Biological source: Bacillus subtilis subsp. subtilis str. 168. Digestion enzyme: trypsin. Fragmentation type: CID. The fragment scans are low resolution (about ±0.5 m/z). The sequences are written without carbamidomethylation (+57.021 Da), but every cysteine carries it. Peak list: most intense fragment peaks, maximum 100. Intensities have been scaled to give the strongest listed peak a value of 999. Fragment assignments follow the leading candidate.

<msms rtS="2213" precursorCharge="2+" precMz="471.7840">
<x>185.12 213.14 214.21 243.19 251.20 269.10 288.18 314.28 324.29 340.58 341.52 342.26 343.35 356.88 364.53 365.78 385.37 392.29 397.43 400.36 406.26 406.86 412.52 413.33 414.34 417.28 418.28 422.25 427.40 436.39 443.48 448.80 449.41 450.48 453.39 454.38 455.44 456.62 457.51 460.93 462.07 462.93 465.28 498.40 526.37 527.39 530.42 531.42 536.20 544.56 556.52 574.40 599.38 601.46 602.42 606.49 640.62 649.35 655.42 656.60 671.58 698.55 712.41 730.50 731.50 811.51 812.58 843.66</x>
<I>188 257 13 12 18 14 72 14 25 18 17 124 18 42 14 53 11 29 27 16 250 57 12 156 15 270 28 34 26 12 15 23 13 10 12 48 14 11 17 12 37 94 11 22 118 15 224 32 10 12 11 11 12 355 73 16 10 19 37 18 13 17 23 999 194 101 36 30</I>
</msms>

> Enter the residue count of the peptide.
Peptide length = 8 residues.

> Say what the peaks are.
| m/z | ion |
|---|---|
| 288.18 | y2 +RL |
| 417.28 | y3 +E |
| 530.42 | y4 +I |
| 601.46 | y5 +A |
| 730.50 | y6 +E |
| 365.78 | y6 2+ |
| 843.66 | y7 +L |
| 422.25 | y7 2+ |
| 213.14 | b2 +VL |
| 342.26 | b3 +E |
| 413.33 | b4 +A |
| 526.37 | b5 +I |
| 655.42 | b6 +E |
| 811.51 | b7 +R |
| 406.26 | b7 2+ |
| 712.41 | y6-H2O |
| 324.29 | b3-H2O |
| 185.12 | a2 |
| 498.40 | a5 |
| 462.93 | parent-H2O 2+ |
| 414.34 | b4 iso1 |
| 418.28 | y3 iso1 |
| 527.39 | b5 iso1 |
| 531.42 | y4 iso1 |
| 602.42 | y5 iso1 |
| 656.60 | b6 iso1 |
| 731.50 | y6 iso1 |
| 812.58 | b7 iso1 |

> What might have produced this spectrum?
VLEAIERL
Confidence: 0.99